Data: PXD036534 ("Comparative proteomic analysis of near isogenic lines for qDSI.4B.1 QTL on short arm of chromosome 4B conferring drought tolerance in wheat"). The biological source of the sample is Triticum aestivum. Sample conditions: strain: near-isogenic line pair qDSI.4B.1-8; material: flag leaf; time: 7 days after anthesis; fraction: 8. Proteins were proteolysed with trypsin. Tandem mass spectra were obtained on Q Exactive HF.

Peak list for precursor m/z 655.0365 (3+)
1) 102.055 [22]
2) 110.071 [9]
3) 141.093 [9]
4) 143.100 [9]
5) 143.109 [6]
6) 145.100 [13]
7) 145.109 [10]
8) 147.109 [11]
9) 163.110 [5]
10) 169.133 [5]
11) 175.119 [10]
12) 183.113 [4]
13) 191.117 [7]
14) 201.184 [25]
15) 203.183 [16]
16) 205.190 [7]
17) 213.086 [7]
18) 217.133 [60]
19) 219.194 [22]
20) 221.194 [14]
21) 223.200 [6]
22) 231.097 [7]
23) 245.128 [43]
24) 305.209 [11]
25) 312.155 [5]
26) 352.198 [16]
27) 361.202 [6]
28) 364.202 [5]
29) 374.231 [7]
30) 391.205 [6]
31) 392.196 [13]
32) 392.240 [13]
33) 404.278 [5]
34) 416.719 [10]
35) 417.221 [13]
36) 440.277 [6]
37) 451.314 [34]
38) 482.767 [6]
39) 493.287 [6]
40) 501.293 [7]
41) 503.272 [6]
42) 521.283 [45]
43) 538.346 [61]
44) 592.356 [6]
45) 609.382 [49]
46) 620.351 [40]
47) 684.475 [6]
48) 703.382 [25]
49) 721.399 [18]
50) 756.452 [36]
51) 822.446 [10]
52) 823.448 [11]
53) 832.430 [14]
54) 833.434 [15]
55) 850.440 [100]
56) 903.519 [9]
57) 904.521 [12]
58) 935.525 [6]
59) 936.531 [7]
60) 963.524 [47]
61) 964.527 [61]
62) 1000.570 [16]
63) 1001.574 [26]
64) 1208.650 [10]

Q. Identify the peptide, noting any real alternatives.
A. (itraq8)-SEVTELPFFASK(itraq8)
Probability: 0.99

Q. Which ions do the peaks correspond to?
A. 850.44 is b5, 538.35 is y2, 217.13 is internal PF-CO, 609.38 is y3, 963.52 is b6, 521.28 is b2, 245.13 is internal PF, 620.35 is b3, 756.45 is y4, 451.31 is y1, 703.38 is b4-H2O, 102.06 is imm E, 721.40 is b4, 1000.57 is y6, 832.43 is b5-H2O, 392.20 is internal PFF, 392.24 is b1, 823.45 is a5 M+1, 305.21 is intact tag, 822.45 is a5, 903.52 is y5, 213.09 is internal TE-H2O, 231.10 is internal TE, 493.29 is a2, 503.27 is b2-H2O, 935.53 is a6, 592.36 is a3

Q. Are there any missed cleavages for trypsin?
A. No missed cleavages.

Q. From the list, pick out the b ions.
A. b1, b2, b3, b4, b5 and b6.

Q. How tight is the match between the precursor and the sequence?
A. Using the theoretical m/z of 655.0381, one obtains an error of -2.4 ppm.

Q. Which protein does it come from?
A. Malate dehydrogenase (LOC123105182, A0A3B6KMJ6), residues 301 to 312; number of other genes with the same peptide: 3.